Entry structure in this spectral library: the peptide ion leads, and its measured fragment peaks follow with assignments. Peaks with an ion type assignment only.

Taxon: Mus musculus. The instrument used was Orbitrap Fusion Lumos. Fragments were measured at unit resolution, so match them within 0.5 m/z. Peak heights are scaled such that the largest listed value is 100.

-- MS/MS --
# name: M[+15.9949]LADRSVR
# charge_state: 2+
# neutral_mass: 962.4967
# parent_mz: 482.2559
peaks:
120.23|49 (a1+);
157.12|8 (y1-H2O+);
175.16|62 (y1+);
233.16|61 (a2+);
244.18|8 (b2-NH3+);
274.21|48 (y2+);
517.26|47 (y4+);
518.24|11 (y4+ M+1);
603.35|20 (b5+);
686.32|11 (y6-NH3+);
703.35|100 (y6+);
704.33|34 (y6+ M+1);
816.35|16 (y7+)
Assignment confidence: very high, 98%

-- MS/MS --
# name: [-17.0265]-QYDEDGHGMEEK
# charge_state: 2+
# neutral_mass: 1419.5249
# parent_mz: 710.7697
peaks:
129.08|100 (y1-H2O+);
136.10|45 (immonium Y);
147.10|60 (y1+);
247.13|80 (a2+);
258.12|77 (b2-NH3+ or y2-H2O+);
275.08|34 (b2+);
276.17|54 (y2+);
387.21|28 (y3-H2O+);
390.13|25 (b3+);
593.20|63 (y5+);
594.14|18 (y5+ M+1);
606.14|15 (a5+);
701.82|20 (prec-H2O++);
730.19|28 (y6+);
787.27|23 (y7+);
828.24|20 (b7+);
884.30|16 (y8-H2O+);
885.29|32 (b8+);
902.29|19 (y8+);
1146.37|17 (y10+)
Assignment confidence: very high, 99%